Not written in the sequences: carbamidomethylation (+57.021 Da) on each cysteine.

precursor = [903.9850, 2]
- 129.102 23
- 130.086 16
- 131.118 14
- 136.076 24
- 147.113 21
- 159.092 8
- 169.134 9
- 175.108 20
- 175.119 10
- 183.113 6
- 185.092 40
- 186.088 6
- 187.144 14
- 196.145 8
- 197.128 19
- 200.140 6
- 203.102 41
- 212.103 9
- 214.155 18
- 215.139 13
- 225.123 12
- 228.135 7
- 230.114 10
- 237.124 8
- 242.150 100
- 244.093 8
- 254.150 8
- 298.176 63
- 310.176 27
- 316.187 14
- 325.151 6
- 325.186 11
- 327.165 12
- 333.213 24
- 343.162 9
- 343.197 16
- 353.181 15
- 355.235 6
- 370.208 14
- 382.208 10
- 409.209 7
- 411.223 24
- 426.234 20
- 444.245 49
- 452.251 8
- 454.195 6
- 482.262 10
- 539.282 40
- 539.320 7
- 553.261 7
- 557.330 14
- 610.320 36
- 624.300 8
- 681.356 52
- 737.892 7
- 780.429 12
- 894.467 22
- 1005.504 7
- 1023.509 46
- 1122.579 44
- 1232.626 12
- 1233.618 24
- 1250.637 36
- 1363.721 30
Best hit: TTLQIQVENVAAGATYK
Confidence: very strong, 99%
Modified residues: none
Formula: C79H131N21O27
Calculated monoisotopic mass: 1805.9523 Da
Error: +1.7 ppm
Matched intensity: 84%
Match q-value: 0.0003
Ions assigned:
y1	147.113
y2	310.176
y3	411.223
y4	482.262
y5	539.282
y6	610.320
y7	681.356
y8	780.429
y9	894.467
y10	1023.509
y11	1122.579
y12	1250.637
y13	1363.721
b2	203.102
b3	316.187
b4	444.245
b5	557.330
y1-H2O	129.102
y1-NH3	130.086
y10-H2O	1005.504
y12-H2O	1232.626
y12-NH3	1233.618
b2-H2O	185.092
b3-H2O	298.176
b4-H2O	426.234
b5-H2O	539.320
a2	175.108
int(TL-CO)	187.144
int(TL-H2O)	197.128
int(QV-CO)	200.140
int(GAT-H2O)	212.103
int(LQ-CO)	214.155
int(TL)	215.139
int(QV)	228.135
int(GAT)	230.114
int(LQ)	242.150
int(EN)	244.093
int(VEN-H2O)	325.151
int(TLQ-H2O)	325.186
int(VEN)	343.162
int(TLQ)	343.197
int(LQI)	355.235
int(QIQ)	370.208
imm(Y)	136.076

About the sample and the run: Enzyme: trypsin. Instrument and fragmentation method: Q Exactive, HCD.